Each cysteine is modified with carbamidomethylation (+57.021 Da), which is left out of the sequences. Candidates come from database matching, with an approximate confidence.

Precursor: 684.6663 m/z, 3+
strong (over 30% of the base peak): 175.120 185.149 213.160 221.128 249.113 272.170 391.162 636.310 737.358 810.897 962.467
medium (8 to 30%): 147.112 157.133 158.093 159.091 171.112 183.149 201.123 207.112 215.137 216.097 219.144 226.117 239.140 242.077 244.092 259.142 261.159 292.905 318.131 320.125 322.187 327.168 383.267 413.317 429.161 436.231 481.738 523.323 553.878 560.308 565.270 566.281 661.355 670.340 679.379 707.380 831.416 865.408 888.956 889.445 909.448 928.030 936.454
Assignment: IVIGLFGDDCPQTAENFR
Probability correct: 99%
Alternatives: -
Mods: only the fixed ones
Molecular formula: C90H138N24O29S
Monoisotopic mass: 2050.9782 Da
Matched intensity: 39%
Measured neutral mass: 2050.977 Da
Fragment ions: 175.12 y1, 322.19 y2, 436.23 y3, 565.27 y4, 636.31 y5, 737.36 y6, 865.41 y7, 962.47 y8, 481.74 y8++, 213.16 b2, 383.27 b4, 158.09 y1-NH3, 320.13 int. FGD, 327.17 int. PQT, 391.16 int. ENF

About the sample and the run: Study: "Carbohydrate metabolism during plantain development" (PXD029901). The sample analysed here came from Musa AAB Group. Sample conditions: material: fruit pulp; extract: phenol extraction, ammonium acetate precipitation, tryptic digest. Proteins were subjected to digestion with trypsin. The data come from Q Exactive.